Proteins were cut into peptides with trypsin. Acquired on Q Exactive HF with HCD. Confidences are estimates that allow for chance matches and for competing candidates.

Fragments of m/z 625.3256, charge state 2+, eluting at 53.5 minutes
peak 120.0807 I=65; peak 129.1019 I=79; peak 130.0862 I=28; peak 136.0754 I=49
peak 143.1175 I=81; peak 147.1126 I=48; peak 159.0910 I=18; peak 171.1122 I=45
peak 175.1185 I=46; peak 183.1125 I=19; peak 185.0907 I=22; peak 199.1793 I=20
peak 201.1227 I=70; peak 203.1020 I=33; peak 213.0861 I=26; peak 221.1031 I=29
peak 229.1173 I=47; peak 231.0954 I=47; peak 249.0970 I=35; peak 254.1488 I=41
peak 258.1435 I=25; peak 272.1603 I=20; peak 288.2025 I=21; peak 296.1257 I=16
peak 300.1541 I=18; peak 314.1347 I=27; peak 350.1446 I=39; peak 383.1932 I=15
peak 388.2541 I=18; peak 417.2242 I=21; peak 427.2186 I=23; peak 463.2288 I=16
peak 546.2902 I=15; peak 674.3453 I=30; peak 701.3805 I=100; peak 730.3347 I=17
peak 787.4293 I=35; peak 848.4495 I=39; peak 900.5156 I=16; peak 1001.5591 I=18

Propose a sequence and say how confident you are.
#1 (-17.03)-QHTLLQEELR (prob. 0.95)

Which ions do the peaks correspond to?
y1 = 175.1185, a2 = 221.1031, b2 = 249.0970, y2 = 288.2025, b3 = 350.1446, b4 = 463.2288, y4 = 546.2902, y5 = 674.3453, y6 = 787.4293, y7 = 900.5156, y8 = 1001.5591
Likely interfering peptide: GLTEFPSELQK, 2+, precursor 624.83. Ions: y1 = 147.1126, b2 = 171.1122, b3 = 272.1603, y3 = 388.2541, y6 = 701.3805, y7 = 848.4495